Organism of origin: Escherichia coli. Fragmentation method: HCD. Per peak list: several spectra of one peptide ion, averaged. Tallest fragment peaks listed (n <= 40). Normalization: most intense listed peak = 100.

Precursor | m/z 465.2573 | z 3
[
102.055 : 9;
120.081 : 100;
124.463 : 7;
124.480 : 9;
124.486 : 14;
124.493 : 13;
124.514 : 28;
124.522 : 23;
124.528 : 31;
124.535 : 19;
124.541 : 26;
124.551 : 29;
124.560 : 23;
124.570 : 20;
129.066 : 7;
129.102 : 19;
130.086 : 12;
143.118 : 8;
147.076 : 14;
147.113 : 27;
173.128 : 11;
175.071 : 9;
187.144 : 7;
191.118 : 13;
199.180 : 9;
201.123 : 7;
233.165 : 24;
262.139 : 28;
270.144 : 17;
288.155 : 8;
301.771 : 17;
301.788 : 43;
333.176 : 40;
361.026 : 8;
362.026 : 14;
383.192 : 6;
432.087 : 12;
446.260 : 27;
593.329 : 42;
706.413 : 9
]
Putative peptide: SSILDATIFLADK [0.99]
PTMs: none | Molecular formula: C63H104N14O21 | Calculated mass: 1392.7500 Da | Share of listed intensity explained: 47% | Cleavages seen: 8 of 12 | Source protein: RutC family protein YoaB (yoaB, P0AEB7) | Organism: Escherichia coli | Residues the ladder does not order: L4-T7
Fragment annotation: y1+ 147.11, y2+ 262.14, y3+ 333.18, y4+ 446.26, y5+ 593.33, y6+ 706.41, b2+ 175.07, b3+ 288.16, y1-H2O+ 129.10, y1-NH3+ 130.09, b3-H2O+ 270.14, a2+ 147.08, int(SI-CO) 173.13, int(SI) 201.12, imm. F 120.08